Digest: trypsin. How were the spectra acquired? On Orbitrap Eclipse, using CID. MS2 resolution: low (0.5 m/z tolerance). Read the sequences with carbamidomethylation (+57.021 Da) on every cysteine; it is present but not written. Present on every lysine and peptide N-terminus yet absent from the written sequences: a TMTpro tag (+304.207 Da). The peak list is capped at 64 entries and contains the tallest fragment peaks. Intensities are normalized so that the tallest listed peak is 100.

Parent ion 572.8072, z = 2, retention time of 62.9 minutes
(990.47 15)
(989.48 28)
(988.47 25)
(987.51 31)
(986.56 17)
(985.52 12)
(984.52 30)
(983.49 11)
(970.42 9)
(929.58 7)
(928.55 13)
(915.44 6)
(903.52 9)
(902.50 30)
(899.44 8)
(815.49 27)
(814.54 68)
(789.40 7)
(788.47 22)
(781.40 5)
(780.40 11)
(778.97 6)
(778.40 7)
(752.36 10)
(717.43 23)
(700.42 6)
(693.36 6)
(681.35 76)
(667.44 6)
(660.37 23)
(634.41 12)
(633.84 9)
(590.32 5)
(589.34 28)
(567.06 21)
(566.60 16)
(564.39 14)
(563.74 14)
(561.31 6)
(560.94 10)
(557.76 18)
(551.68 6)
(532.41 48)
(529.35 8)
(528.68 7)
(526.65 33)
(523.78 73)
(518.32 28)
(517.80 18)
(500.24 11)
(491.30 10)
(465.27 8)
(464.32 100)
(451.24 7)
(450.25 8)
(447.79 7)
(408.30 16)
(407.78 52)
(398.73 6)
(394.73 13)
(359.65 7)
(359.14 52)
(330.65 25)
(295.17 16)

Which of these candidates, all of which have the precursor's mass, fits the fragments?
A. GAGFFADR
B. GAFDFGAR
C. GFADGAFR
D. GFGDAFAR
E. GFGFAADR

D
b and y ions matched to peaks: 1 for A, 3 for B, 3 for C, 6 for D and 2 for E.

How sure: very strong
Assignments: 464.32 y4, 681.35 b4, 563.74 precursor-H2O++, 752.36 b5, 491.30 b2-H2O, 970.42 b7, 465.27 y4 isotope, 899.44 b6, 561.31 y5-H2O